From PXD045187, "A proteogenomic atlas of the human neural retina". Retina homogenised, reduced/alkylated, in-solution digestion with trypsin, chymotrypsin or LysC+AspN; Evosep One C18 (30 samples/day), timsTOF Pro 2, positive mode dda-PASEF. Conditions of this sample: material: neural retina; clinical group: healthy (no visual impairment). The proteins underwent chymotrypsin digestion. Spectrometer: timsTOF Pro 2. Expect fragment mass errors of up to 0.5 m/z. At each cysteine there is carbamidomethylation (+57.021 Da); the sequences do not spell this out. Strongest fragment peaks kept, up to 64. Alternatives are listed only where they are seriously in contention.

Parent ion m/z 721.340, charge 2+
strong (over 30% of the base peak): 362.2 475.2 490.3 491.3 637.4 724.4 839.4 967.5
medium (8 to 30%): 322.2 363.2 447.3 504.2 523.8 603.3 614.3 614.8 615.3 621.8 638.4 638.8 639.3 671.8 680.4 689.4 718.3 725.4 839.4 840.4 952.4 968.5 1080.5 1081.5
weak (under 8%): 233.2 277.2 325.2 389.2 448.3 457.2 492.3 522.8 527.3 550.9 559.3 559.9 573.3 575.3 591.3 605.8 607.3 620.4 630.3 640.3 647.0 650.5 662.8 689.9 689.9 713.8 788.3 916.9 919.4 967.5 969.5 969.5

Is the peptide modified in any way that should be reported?
Yes. To report: oxidation on M3.

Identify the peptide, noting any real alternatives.
VDM(+15.99)LQDSFPARF - near certain

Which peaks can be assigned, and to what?
322.2 [y2]; 362.2 [b3]; 363.2 [b3 iso1]; 447.3 [a4]; 457.2 [b4-H2O]; 475.2 [b4]; 490.3 [y4]; 491.3 [y4 iso1]; 575.3 [a5]; 603.3 [b5]; 614.3 [y10++]; 620.4 [y5-NH3]; 637.4 [y5]; 638.4 [y5 iso1]; 638.8 [b11++]; 671.8 [y11++]; 718.3 [b6]; 724.4 [y6]; 725.4 [y6 iso1]; 788.3 [b7-NH3]; 839.4 [y7]; 952.4 [b8]; 967.5 [y8]; 1080.5 [y9]; 1081.5 [y9 iso1]

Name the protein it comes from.
Retinaldehyde-binding protein 1 (RLBP1, P12271), residues 224 to 235.